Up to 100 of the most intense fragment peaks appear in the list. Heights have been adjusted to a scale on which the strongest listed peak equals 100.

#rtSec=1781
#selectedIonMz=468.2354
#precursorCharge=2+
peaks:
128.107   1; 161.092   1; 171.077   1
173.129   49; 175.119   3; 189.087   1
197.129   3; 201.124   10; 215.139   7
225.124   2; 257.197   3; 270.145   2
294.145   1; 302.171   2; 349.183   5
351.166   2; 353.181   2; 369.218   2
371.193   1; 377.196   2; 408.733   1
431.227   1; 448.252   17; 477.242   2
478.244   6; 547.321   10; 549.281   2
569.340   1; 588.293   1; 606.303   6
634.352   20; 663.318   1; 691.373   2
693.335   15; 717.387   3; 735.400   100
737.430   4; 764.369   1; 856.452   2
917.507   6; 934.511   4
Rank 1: ELSGATMAR (confidence 0.99)
Elemental formula: C37H66N12O14S
Monoisotopic mass: 934.4542 Da
Bond coverage: 6 of 8
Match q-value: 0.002
From protein: Ficolin-1 (FCN1, O00602)
Position in protein: 2-10
Taxon: Homo sapiens
Measured neutral mass: 934.456 Da
Ions assigned: 175.12 = y1, 377.20 = y3, 478.24 = y4, 549.28 = y5, 606.30 = y6, 693.34 = y7, 588.29 = y6-H2O, 225.12 = b2-H2O, 215.14 = a2, 302.17 = a3
Another precursor seems to contribute: TVTSVVSSR (2+), giving 201.12 = b2, 349.18 = y3, 448.25 = y4, 547.32 = y5, 634.35 = y6, 735.40 = y7

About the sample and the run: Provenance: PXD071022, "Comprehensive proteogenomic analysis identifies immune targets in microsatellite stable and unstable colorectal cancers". The sample under study is from Homo sapiens. Sample conditions: material: primary tumor tissue (colon); clinical group: colorectal adenocarcinoma; extract: HLA class I peptides (W6/32 immunoprecipitation). Enzyme field: none; sample not digested. Recorded on Orbitrap Ascend.